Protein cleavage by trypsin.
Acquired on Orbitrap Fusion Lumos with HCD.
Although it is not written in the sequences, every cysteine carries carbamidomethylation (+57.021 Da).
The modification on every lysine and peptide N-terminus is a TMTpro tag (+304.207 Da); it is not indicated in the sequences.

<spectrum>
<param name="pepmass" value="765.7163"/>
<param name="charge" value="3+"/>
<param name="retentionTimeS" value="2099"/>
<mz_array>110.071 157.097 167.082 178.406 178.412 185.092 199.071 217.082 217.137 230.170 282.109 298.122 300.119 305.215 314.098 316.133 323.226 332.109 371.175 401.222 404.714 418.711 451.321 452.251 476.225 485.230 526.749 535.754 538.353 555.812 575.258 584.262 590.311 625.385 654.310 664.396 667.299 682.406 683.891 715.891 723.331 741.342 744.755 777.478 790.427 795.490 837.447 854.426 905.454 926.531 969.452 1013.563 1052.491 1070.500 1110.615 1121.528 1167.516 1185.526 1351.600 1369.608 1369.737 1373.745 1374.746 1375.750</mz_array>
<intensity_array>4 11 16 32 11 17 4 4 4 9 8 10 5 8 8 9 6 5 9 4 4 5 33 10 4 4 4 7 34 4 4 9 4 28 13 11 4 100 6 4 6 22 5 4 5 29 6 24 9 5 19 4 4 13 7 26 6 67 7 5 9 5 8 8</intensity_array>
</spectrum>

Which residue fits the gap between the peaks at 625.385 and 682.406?
Here the gap is 57.021, a match for glycine (G) with its residue mass of 57.021.

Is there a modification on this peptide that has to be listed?
Yes. On the peptide: oxidation on M1.

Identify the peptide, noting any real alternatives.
{"M[Oxidation]SDSLDTDPSMLGSSK": "confident"}

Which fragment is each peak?
int PS-28 at 157.10, int PS-18 at 167.08, int PS at 185.09, int DT-18 at 199.07, int DT at 217.08, int DPS-18 at 282.11, int PSM-18 at 298.12, int DPS at 300.12, tag ion at 305.22, int DTD-18 at 314.10, int PSM at 316.13, int DTD at 332.11, y1 at 451.32, b1 at 452.25, y2 at 538.35, y8^2+ at 555.81, b3-64 at 590.31, y3 at 625.39, b3 at 654.31, y4-18 at 664.40, y4 at 682.41, b4-18 at 723.33, b4 at 741.34, y5-18 at 777.48, b5-64 at 790.43, y5 at 795.49, b5 at 854.43, b6-64 at 905.45, y6 at 926.53, b6 at 969.45, y7 at 1013.56, b7-18 at 1052.49, b7 at 1070.50, y8 at 1110.62, b8-64 at 1121.53, b8-18 at 1167.52, b8 at 1185.53, b10-18 at 1351.60, b10 at 1369.61

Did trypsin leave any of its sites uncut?
It has none.

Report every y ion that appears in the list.
y1, y2, y3, y4, y5, y6, y7 and y8.